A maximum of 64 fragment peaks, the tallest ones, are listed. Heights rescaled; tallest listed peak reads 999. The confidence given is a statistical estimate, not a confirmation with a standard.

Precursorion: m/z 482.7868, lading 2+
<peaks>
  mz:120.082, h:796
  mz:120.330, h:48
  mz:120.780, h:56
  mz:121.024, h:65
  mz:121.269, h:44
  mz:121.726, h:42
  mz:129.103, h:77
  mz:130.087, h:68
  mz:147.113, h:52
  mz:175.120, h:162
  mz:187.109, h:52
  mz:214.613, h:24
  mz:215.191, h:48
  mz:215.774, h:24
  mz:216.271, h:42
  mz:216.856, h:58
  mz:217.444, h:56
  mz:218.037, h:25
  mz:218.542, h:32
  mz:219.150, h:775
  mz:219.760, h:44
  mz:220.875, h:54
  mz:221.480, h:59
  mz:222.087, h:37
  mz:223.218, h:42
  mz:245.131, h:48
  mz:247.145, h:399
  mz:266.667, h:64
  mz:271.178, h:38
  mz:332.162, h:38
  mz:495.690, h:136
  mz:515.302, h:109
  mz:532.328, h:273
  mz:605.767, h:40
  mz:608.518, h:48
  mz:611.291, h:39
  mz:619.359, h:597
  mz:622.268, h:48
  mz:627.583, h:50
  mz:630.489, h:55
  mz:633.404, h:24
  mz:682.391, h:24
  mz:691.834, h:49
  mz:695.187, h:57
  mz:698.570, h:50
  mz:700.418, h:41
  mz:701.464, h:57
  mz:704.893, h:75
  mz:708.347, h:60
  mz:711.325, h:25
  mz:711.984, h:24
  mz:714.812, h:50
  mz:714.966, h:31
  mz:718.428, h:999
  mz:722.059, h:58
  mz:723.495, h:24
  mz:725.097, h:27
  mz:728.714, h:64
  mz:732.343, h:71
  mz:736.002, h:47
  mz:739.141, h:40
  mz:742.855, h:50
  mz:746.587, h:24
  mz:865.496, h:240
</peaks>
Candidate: VFVSPFLR
Confidence: fair, 70%
Also possible: VFVSPFIR - speculative, 25%
The I/L forms fit the peaks equally well.
Precursor neutral mass: 963.559 Da
Fragment annotation for the first candidate:
120.08: Imm-F
175.12: y1
187.11: internal VS
219.15: a2
245.13: internal PF
247.15: b2
266.67: y4^2
271.18: y2-NH3
332.16: internal SPF
515.30: y4-NH3
532.33: y4
619.36: y5
700.42: y6-H2O
718.43: y6
865.50: y7

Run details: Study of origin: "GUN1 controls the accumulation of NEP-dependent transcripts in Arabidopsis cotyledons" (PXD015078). The biological source of the sample is Arabidopsis thaliana. Experimental condition: strain: Col-0; genotype: wild type; material: seedlings (cotyledons); treatment: lincomycin; time: 6 days after sowing; extract: soluble protein fraction. Protease for the digest: trypsin. Measured on Q Exactive.